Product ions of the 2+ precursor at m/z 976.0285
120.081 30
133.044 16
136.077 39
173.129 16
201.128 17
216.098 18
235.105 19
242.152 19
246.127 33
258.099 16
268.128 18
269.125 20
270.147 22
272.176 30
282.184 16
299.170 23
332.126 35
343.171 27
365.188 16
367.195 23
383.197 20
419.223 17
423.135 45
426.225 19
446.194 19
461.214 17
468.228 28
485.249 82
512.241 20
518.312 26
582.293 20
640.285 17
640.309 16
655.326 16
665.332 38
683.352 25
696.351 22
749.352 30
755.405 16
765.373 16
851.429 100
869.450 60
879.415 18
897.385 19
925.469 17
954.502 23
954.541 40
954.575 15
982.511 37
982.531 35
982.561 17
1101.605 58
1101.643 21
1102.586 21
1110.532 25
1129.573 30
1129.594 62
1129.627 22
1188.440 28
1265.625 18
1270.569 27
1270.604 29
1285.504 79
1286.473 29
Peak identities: y4 (518.312), b3-H2O (269.125), b4-NH3 (383.197), immonium F (120.081), immonium Y (136.077)
Candidate sequences:
  NATLSALYEQTKLPFVR (prob. 0.60)
Observed mass: 1950.042 Da

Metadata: The sample comes from Mus musculus. The study seeks interaction partners of the testis serine protease PRSS37. GFP immunoprecipitations from testis lysates of PRSS37-EGFP knock-in heterozygous mice (three) were compared with those from pAcr-EGFP transgenic mice (three), which served as negative controls for nonspecific binding to anti-GFP beads. Testis lysates immunoprecipitated with anti-GFP mAb magnetic beads; SDS elution, TCA precipitation, reduction/alkylation, trypsin digestion; nanoLC C18 90 min gradient on TripleTOF 5600, IDA mode. Digestion protease: trypsin. Which instrument? TripleTOF 5600.